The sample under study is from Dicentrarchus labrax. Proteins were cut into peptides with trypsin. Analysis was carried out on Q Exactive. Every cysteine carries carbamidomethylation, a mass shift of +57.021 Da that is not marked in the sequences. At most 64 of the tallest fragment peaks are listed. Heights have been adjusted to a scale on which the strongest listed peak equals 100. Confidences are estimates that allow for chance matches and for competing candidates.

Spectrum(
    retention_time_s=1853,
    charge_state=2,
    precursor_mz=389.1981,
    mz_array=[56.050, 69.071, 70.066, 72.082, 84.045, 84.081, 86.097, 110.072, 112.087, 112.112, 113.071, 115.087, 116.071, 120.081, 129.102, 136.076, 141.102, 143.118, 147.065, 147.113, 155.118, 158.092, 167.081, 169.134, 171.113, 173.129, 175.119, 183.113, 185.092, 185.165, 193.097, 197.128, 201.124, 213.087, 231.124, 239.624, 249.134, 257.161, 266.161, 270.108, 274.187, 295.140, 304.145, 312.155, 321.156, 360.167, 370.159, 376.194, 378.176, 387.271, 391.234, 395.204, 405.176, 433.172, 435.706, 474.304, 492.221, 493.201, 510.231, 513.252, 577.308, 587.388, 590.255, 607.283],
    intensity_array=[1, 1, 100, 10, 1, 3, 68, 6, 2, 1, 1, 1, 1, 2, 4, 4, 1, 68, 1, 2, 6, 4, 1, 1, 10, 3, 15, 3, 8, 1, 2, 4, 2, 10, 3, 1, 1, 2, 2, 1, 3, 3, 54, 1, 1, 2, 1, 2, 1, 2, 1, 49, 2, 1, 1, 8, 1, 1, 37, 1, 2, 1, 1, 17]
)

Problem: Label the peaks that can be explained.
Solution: 175.12 = y1 +R, 395.20 = y3 +GY, 510.23 = y4 +D, 607.28 = y5 +P, 304.15 = y5^2, 171.11 = b2 +GL, 158.09 = y1-17, 321.16 = y2-17, 378.18 = y3-17, 492.22 = y4-18, 493.20 = y4-17, 590.26 = y5-17, 295.14 = y5-18^2, 143.12 = a2, 185.09 = internal-PD-28, 213.09 = internal-PD, 270.11 = internal-PDG, 433.17 = internal-PDGY, 70.07 = imm P, 86.10 = imm L/I, 112.09 = imm R-17, 136.08 = imm Y

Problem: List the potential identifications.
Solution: GLPDGYR
Reliability: 0.95